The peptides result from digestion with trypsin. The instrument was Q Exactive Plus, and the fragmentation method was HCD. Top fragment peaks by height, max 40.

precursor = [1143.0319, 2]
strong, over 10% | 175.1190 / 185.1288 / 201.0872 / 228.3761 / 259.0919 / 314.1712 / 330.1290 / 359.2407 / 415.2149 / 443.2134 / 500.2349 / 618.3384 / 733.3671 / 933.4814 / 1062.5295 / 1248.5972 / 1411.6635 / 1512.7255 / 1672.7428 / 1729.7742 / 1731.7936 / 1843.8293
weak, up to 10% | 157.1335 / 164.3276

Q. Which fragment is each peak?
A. 175.1190 y1, 359.2407 y3, 618.3384 y5, 733.3671 y6, 933.4814 y8, 1062.5295 y9, 1248.5972 y10, 1411.6635 y11, 1512.7255 y12, 1672.7428 y13, 1729.7742 y14, 185.1288 b2, 314.1712 b3, 443.2134 b4, 157.1335 a2, 201.0872 int AE, 259.0919 int EE, 330.1290 int AEE

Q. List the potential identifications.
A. IAEELGC[Carbamidomethyl]TYWESLDQMLAR - very high, 99%

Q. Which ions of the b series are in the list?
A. b2, b3 and b4.

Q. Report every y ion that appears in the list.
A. y1, y3, y5, y6, y8, y9, y10, y11, y12, y13 and y14.

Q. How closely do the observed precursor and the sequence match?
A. Theory gives m/z 1143.0325; the error is then -0.5 ppm.